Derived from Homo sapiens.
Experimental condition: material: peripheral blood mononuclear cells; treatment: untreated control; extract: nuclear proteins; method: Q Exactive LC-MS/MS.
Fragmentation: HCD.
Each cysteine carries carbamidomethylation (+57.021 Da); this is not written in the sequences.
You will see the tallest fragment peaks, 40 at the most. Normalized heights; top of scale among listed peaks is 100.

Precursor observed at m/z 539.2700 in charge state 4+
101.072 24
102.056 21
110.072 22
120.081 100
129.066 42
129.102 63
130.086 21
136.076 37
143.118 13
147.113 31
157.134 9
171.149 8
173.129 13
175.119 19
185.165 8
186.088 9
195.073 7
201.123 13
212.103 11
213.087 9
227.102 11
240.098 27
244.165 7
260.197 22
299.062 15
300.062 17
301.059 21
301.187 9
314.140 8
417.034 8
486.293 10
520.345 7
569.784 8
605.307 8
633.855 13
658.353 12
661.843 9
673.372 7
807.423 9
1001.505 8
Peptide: EQFGQ(+0.98)QLLAHGHYASPEIK
Estimated confidence: 45%
Other contenders: EQFGQQ(+0.98)LLAHGHYASPEIK - 40%
Protein: Spectrin alpha chain, non-erythrocytic 1 (SPTAN1, Q13813)
Location: 1399-1417
Taxon: Homo sapiens
Annotated peaks for the first candidate:
imm Q 101.07
a1 102.06
imm H 110.07
imm F 120.08
y1-H2O 129.10
y1-NH3 130.09
imm Y 136.08
y1 147.11
int PE 227.10
b2-H2O 240.10
y2 260.20
y4 486.29
y10++ 569.78
y11++ 605.31
y12++ 661.84
y7 807.42
y9 1001.51